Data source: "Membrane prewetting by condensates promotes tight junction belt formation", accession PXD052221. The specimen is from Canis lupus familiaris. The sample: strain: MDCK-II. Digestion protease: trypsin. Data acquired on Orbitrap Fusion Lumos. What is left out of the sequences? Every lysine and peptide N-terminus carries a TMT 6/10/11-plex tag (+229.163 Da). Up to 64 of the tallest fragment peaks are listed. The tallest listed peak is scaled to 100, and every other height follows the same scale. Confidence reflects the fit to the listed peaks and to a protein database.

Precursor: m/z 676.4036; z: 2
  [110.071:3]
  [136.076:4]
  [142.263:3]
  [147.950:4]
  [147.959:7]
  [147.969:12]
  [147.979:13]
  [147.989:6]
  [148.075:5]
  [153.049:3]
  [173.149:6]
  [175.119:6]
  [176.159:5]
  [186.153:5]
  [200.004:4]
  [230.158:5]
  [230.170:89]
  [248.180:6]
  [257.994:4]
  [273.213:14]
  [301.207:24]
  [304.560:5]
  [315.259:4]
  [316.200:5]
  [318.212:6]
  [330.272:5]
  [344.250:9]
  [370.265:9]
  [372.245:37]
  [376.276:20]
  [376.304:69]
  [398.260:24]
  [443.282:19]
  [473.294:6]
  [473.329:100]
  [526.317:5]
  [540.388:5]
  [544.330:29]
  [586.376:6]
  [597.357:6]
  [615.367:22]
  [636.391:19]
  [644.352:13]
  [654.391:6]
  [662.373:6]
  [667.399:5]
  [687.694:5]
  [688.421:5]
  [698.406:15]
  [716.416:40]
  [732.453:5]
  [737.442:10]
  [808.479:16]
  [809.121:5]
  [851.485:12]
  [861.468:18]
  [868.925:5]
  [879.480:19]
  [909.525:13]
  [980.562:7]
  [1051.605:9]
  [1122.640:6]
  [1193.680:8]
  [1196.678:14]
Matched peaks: 376.276 y1 +K, 473.329 y2 +P, 636.391 y3 +Y, 737.442 y4 +T, 808.479 y5 +A, 909.525 y6 +T, 980.562 y7 +A, 1051.605 y8 +A, 301.207 b1 +A, 372.245 b2 +A, 443.282 b3 +A, 544.330 b4 +T, 615.367 b5 +A, 716.416 b6 +T, 879.480 b7 +Y, 526.317 b4-H2O, 597.357 b5-H2O, 698.406 b6-H2O, 861.468 b7-H2O, 273.213 a1, 344.250 a2, 688.421 a6, 851.485 a7, 667.399 precursor-H2O^2, 136.076 imm(Y), 230.170 intact tag
Sequence: AAATATYPK (0.99)
Theoretical neutral mass: 1350.7913 Da
Mass error: +1.0 ppm
Intensity explained: 64%
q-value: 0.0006
Source protein: Hepatocyte growth factor-regulated tyrosine kinase substrate (HGS, A0A8C0PUN4)
Organism: Canis lupus
Termini: one end was not made by the enzyme
Order taken from the database: none